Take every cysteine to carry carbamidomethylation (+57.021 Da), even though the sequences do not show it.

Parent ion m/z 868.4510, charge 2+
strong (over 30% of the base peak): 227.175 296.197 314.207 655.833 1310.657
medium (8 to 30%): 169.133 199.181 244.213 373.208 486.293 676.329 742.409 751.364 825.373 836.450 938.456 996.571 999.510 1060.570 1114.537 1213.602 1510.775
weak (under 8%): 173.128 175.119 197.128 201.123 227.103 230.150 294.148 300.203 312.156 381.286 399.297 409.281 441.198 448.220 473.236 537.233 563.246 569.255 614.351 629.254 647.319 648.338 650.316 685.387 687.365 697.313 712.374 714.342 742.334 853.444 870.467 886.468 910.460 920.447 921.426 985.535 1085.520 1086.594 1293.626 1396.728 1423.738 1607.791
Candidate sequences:
* KFGDDLPLVTINEM[Oxidation]K [0.90]
Mods: oxidation on M14
Molecular formula: C77H126N18O25S
Calculated mass: 1734.8862 Da
Backbone bonds with an ion: 9 of 14
Explained peaks: 230.150 y_2-CH4SO+, 294.148 y_2+, 448.220 b_4+, 473.236 y_4-CH4SO+, 537.233 y_4+, 563.246 b_5+, 648.338 a_6+, 650.316 y_5+, 676.329 b_6+, 687.365 y_6-CH4SO+, 751.364 y_6+, 836.450 prec-CH4SO++, 886.468 b_8+, 985.535 b_9+, 996.571 y_9-CH4SO+, 1060.570 y_9+, 1396.728 y_13-CH4SO+, 1607.791 y_14+
Probable second peptide in the scan: LLSLPVDEQGAQLPEK/2 at m/z 868.97, with 227.175 b_2+, 314.207 b_3+, 373.208 y_3+, 486.293 y_4+, 614.351 y_5+, 685.387 y_6+, 742.409 y_7+, 870.467 y_8+, 999.510 y_9+, 1114.537 y_10+, 1213.602 y_11+, 1310.657 y_12+, 1423.738 y_13+, 1510.775 y_14+

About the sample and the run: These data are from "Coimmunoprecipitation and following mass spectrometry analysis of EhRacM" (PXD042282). This sample is of Entamoeba histolytica HM-1:IMSS origin. Conditions of this sample: strain: HM-1:IMSS; material: trophozoites; genotype: empty vector (pEhEx-HA mock); treatment: DSP crosslinking; medium: BIS medium; extract: anti-HA co-immunoprecipitation eluate. Enzymatic digestion was performed using trypsin. Acquired on Orbitrap Fusion Lumos.